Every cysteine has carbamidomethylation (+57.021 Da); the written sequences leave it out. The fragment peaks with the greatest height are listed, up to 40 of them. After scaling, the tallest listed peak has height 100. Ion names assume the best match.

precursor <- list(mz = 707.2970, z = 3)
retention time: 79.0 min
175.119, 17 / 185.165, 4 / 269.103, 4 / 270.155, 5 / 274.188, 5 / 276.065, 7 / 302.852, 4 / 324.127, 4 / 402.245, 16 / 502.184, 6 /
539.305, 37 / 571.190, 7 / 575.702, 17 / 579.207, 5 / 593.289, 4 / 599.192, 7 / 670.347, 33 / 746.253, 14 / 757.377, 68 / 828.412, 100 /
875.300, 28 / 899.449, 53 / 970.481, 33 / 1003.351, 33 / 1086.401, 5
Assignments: 175.12 -> y1, 270.16 -> y4^2, 274.19 -> y2, 276.07 -> b2, 324.13 -> internal-ADH, 402.25 -> y3, 502.18 -> b8^2, 539.31 -> y4, 571.19 -> a5, 575.70 -> b9^2, 599.19 -> b5, 670.35 -> y5, 746.25 -> b6, 757.38 -> y6, 828.41 -> y7, 875.30 -> b7, 899.45 -> y8, 970.48 -> y9, 1003.35 -> b8, 1086.40 -> b9-CH4SO
Best hit: DCADHFEQM(ox)AAASMHQVR
Reliability: almost certain, 99%
Modifications: oxidation on M9
Elemental formula: C85H130N28O30S3
Calculated monoisotopic mass: 2118.8670 Da
Mass error: +1.0 ppm
Intensity explained: 96%
Bonds covered: 14 of 17
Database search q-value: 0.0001
Precursor neutral mass: 2118.869 Da
Order not fixed by the main ion series: D1-C2, A3-H5

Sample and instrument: Proteins were proteolysed with trypsin. Source instrument: Q Exactive Plus.